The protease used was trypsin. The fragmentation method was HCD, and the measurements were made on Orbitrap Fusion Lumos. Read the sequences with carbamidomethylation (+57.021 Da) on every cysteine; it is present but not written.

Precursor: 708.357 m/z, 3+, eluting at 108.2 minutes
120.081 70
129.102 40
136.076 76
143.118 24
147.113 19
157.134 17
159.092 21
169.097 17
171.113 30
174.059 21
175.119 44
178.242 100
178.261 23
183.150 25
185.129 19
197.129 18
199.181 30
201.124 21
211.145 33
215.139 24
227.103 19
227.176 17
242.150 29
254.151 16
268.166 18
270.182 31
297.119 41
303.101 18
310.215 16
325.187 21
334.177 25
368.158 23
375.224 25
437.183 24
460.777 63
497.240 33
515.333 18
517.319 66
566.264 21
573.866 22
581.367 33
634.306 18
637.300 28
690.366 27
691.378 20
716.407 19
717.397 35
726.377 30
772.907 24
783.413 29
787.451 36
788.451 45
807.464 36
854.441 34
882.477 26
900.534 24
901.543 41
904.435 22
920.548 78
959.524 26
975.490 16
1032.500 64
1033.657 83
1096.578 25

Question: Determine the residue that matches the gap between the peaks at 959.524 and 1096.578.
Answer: Observed difference: 137.054. Matching residue: histidine (H). Residue mass: 137.059.

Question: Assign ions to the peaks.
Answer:
  175.119 y1
  515.333 y4
  717.397 y6
  959.524 y8
  1096.578 y9
  691.378 y12++
  772.907 y13++
  854.441 y14++
  174.059 b1
  303.101 b2
  136.076 Y immonium

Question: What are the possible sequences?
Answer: [+42.0106]-MELYYLTAHELSDLLNR
Estimated confidence: 0.99

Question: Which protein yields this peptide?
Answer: Glutamyl-tRNA(Gln) amidotransferase subunit A (gatA, Q2RGY4), residues 1 to 17 (other genes whose proteins hold it: 1).

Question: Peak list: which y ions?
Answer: y1, y4, y6, y8, y9, y12, y13 and y14.